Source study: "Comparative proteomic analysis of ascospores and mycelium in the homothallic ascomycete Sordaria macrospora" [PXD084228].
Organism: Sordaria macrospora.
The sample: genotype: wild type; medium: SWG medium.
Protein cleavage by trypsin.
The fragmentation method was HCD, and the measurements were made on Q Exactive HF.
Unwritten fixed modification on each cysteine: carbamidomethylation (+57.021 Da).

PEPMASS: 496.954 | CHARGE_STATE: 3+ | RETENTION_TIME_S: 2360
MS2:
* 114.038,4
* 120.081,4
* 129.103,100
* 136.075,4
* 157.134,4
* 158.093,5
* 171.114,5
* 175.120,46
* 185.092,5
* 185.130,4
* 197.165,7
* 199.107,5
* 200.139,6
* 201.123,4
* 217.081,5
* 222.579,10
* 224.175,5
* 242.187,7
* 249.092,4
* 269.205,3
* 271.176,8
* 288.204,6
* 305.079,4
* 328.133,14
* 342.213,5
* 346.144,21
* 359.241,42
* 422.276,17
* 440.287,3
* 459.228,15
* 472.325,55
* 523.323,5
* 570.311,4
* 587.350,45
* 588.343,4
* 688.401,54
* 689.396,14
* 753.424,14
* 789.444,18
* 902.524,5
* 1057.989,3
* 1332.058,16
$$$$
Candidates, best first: {"KLPTM[Oxidation]LTTDLALR": "99%"}
Elemental formula: C65H117N17O20S
Calculated mass: 1487.8382 Da
Share of listed intensity explained: 66%
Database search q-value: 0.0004
From protein: Catalase-peroxidase (katG, A0A8S8ZXI8)
Observed mass: 1487.840 Da
Fragment matches: 175.120 y(1) | 288.204 y(2) | 359.241 y(3) | 472.325 y(4) | 587.350 y(5) | 688.401 y(6) | 789.444 y(7) | 902.524 y(8) | 242.187 b(2) | 440.287 b(4) | 158.093 y(1)-NH3 | 271.176 y(2)-NH3 | 342.213 y(3)-NH3 | 224.175 b(2)-H2O | 422.276 b(4)-H2O | 523.323 b(5)-CH4SO | 157.134 internal LA-CO | 171.114 internal PT-CO | 185.130 internal LA | 199.107 internal PT | 217.081 internal TD | 249.092 internal TM[Oxidation] | 328.133 internal PTM[Oxidation]-H2O | 346.144 internal PTM[Oxidation] | 459.228 internal LPTM[Oxidation]